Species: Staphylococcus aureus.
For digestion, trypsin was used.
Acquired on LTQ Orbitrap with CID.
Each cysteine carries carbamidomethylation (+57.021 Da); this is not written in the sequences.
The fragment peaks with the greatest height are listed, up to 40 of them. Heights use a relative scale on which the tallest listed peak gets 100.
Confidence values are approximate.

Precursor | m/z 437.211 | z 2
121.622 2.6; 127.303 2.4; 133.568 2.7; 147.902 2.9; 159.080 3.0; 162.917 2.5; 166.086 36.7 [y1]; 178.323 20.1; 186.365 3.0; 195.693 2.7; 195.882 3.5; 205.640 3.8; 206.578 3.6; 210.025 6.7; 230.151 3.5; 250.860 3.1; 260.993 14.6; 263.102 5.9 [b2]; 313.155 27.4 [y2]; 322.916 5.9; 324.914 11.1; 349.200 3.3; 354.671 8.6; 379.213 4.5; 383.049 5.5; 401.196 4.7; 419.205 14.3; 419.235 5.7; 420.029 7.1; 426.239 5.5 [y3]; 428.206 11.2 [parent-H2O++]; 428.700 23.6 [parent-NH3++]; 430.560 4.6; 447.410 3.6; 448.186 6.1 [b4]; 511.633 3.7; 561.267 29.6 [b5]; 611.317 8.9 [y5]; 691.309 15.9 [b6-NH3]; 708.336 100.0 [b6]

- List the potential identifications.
  DFANIFF
Estimated probability: 85%
Alternatives: something else [15%]

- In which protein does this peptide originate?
  Ribonucleoside-diphosphate reductase (rir1, Q9Z5C8), residues 504 to 510; it is shared, with other genes numbering 3.